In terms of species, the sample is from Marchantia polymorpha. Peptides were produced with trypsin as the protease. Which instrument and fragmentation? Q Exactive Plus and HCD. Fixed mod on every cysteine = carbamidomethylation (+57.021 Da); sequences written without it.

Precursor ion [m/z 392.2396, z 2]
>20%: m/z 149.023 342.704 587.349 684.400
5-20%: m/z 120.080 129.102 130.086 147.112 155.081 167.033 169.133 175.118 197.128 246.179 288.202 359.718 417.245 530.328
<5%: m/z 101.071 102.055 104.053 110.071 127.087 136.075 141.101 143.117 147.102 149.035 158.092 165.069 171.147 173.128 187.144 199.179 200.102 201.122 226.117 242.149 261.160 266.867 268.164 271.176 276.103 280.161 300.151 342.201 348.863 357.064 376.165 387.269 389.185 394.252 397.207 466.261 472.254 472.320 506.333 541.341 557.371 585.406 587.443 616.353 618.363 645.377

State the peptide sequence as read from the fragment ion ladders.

The 2+ precursor ion, m/z 392.2396, has neutral mass 782.465 Da.

y ions read from the C-terminal end; the starting point is water plus a proton (19.018):
y1 175.118: +156.100 = R
y2 288.202: +113.084 = L/I
y3 417.245: +129.043 = E
y4 530.328: +113.083 = L/I
y5 587.349: +57.021 = G
y6 684.400: +97.051 = P
Delta mass, final y ion to intact peptide (MH+): 99.07 = V

The assignment is VPGLEIR, and calculation gives its mass as 782.465 Da. Telling L from I takes more than these masses.

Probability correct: 0.99
Fragment assignments:
102.055 → imm. E
127.087 → int PG-CO
155.081 → int PG
158.092 → y(1)-NH3
169.133 → a(2)
175.118 → y(1)
197.128 → b(2)
268.164 → int PGL
271.176 → y(2)-NH3
288.202 → y(2)
342.704 → y(6)^2+
397.207 → int PGLE
417.245 → y(3)
530.328 → y(4)
587.349 → y(5)
684.400 → y(6)